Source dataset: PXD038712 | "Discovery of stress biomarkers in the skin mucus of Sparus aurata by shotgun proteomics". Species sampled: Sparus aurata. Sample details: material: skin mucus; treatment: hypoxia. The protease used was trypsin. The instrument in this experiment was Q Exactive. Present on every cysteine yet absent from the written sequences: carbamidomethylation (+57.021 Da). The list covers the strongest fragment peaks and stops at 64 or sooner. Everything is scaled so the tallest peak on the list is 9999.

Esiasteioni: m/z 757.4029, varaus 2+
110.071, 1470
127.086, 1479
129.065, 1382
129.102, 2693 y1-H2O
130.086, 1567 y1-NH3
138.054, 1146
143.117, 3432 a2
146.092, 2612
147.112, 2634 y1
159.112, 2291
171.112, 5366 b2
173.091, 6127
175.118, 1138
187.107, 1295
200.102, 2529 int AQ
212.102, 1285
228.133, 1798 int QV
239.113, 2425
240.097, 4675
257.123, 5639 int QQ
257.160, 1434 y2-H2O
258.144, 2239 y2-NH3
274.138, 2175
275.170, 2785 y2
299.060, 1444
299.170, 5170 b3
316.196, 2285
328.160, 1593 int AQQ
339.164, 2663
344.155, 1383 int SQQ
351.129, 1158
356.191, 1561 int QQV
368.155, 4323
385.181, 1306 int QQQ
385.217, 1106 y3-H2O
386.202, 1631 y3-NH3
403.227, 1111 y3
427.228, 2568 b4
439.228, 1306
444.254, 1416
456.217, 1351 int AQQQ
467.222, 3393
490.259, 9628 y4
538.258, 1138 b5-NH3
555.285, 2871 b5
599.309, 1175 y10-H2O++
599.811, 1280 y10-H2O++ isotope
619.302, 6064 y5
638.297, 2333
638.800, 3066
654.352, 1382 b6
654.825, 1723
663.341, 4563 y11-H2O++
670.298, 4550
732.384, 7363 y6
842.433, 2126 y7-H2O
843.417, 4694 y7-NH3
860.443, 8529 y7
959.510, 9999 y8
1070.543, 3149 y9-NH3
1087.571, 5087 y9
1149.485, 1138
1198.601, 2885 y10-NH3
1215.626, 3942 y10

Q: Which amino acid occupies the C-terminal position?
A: Lysine (K).

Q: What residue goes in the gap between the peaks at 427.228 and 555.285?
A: That is a gap of 128.057, so it matches glutamine (Q) (residue mass 128.059).

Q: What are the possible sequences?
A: VAQQQVQLESQQK, secure, 99%

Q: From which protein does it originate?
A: Envoplakin a (evpla, A0A671YGU6), residues 870 to 882.

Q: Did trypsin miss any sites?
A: None were missed.

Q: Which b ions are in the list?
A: b2, b3, b4, b5 and b6.

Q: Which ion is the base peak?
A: m/z 959.510: y8, the last 8 residues (VQLESQQK), charge 1+.